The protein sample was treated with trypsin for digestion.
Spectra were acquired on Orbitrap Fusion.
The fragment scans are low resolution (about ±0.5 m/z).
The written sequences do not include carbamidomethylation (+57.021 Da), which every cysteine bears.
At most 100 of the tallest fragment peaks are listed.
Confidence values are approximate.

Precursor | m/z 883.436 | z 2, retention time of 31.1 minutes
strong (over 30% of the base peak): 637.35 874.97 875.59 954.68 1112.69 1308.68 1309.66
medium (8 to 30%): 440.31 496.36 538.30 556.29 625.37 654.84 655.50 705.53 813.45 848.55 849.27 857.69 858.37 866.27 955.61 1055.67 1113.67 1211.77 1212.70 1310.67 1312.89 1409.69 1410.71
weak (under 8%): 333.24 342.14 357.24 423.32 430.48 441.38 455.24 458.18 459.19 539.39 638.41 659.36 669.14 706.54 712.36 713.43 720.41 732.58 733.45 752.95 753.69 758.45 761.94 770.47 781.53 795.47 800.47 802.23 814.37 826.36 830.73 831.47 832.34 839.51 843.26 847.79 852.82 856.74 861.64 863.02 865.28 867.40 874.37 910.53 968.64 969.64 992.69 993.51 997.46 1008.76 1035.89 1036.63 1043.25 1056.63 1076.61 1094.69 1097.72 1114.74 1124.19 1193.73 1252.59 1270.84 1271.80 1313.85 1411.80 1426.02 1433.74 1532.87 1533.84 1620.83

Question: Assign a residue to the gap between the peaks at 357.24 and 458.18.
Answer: The spacing comes out at 100.94. That corresponds to threonine (T), residue mass 101.05.

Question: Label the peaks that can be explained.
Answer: 333.24: y3+, 496.36: y4+, 625.37: y5+, 839.51: y7+, 968.64: y8+, 1211.77: y10+, 1308.68: y11+, 654.84: y11++, 1409.69: y12+, 705.53: y12++, 357.24: b3+, 458.18: b4+, 1433.74: b12+, 1532.87: b13+, 720.41: y6-H2O+, 1193.73: y10-H2O+, 440.31: b4-H2O+, 538.30: b5-NH3+, 910.53: b8-NH3+, 1252.59: b11-H2O+, 441.38: b4-H2O+ iso1, 539.39: b5-NH3+ iso1, 969.64: y8+ iso1, 1212.70: y10+ iso1, 1309.66: y11+ iso1, 1410.71: y12+ iso1, 1533.84: b13+ iso1

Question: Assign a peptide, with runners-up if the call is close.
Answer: WGLTPNEETIEYVSK
Confidence: confident

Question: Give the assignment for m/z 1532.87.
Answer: The peak at m/z 1532.87 is b13+: the first 13 residues (WGLTPNEETIEYV), charge 1+.

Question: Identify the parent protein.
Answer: M60 family metallopeptidase (PTZ04_12320, A0ABT5UQ91), residues 1300 to 1314; number of other genes with the same peptide: 2.